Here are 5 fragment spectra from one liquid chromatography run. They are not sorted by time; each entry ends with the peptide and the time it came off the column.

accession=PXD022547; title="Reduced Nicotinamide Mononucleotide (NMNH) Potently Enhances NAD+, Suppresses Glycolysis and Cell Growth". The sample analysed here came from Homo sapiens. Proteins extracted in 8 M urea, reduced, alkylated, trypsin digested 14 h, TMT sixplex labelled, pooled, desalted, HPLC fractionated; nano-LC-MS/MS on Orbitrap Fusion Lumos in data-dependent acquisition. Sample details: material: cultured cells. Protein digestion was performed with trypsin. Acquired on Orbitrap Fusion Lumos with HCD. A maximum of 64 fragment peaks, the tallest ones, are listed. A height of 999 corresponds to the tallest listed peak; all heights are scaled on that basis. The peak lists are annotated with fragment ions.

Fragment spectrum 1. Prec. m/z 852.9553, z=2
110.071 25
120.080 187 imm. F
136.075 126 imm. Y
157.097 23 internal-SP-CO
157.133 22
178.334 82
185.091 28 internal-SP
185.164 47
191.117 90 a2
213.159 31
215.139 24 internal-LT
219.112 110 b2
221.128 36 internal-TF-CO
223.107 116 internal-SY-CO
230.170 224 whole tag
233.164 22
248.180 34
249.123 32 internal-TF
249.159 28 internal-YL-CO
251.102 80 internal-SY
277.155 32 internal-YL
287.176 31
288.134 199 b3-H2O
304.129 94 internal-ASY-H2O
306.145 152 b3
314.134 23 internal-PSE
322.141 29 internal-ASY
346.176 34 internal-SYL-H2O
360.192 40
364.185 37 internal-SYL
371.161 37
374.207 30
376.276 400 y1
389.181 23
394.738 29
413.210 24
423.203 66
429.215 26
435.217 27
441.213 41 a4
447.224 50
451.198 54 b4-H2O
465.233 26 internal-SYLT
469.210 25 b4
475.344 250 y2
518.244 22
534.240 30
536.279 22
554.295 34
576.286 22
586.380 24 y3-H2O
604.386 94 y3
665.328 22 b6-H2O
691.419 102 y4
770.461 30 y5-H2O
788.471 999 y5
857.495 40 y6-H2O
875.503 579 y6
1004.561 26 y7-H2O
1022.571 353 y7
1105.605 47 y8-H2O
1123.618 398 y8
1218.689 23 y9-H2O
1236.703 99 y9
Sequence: FASYLTFSPSEVK[+229.1629], probability 99%
RT (min): 68.0

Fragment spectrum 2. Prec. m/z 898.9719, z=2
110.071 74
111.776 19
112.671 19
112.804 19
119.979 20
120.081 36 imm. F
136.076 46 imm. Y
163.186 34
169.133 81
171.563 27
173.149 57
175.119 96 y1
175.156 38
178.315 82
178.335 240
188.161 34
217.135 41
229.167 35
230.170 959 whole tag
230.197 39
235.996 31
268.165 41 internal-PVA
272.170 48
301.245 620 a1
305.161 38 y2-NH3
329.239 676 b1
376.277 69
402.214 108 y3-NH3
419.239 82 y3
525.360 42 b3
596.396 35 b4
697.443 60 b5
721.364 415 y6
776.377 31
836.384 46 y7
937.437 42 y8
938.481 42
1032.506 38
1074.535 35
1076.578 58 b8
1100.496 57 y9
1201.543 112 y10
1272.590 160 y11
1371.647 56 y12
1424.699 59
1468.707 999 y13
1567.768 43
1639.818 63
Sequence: [+229.1629]-VPVATYTN[+0.9840]SSQPFR, probability 99%
RT (min): 57.3

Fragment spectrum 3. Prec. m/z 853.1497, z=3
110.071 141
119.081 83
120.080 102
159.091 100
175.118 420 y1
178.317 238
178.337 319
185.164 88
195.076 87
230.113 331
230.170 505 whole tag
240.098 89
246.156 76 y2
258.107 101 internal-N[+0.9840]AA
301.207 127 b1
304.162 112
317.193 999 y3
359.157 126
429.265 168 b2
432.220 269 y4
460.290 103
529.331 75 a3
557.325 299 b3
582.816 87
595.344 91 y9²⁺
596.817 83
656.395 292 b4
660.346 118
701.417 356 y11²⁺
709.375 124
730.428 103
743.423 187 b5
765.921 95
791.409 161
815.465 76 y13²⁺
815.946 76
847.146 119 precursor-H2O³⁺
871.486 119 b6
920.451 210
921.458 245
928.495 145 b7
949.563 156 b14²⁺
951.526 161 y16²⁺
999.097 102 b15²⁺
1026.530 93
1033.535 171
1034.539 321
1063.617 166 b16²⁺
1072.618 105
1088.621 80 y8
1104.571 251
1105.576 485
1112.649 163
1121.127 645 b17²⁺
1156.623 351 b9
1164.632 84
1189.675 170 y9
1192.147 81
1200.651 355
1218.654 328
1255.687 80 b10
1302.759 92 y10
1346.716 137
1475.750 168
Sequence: [+229.1629]-AQQVSQGLDVLTAK[+229.1629]VEN[+0.9840]AAR, probability 99%
RT (min): 70.8

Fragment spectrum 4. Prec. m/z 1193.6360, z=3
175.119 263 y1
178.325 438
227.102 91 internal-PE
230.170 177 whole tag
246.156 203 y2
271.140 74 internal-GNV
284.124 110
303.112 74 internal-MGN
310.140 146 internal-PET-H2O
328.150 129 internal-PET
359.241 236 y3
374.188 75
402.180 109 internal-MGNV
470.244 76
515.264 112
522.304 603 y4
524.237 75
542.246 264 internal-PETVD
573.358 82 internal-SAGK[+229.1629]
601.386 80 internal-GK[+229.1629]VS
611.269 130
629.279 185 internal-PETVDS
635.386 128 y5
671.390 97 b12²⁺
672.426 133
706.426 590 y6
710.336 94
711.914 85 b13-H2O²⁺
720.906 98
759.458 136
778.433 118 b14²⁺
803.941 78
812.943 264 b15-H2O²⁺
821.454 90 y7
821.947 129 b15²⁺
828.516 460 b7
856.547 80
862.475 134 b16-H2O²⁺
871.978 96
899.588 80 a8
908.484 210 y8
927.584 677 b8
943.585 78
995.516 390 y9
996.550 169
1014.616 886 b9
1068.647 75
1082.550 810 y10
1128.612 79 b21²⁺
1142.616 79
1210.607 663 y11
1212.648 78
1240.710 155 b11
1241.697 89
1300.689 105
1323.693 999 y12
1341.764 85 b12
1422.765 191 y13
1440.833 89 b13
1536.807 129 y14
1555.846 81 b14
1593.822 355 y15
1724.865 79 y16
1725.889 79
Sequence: AALSAGK[+229.1629]VSPETVDSVIMGNVLQSSSDAIYLAR, probability 99%
RT (min): 96.7

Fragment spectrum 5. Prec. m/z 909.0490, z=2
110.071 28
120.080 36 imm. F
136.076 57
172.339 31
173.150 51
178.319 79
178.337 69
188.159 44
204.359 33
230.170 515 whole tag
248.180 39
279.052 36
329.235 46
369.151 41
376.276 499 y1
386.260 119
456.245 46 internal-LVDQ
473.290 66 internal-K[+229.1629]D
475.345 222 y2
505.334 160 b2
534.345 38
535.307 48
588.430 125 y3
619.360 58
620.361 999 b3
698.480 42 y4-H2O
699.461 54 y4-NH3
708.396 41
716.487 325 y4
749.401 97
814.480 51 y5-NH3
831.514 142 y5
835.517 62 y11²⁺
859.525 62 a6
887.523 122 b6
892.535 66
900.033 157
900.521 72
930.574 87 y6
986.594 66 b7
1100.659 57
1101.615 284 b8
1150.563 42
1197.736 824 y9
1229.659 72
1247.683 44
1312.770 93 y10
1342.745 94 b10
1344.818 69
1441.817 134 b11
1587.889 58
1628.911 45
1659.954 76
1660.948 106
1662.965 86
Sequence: FK[+229.1629]DPGLVDQLVK[+229.1629], probability 99%
RT (min): 60.0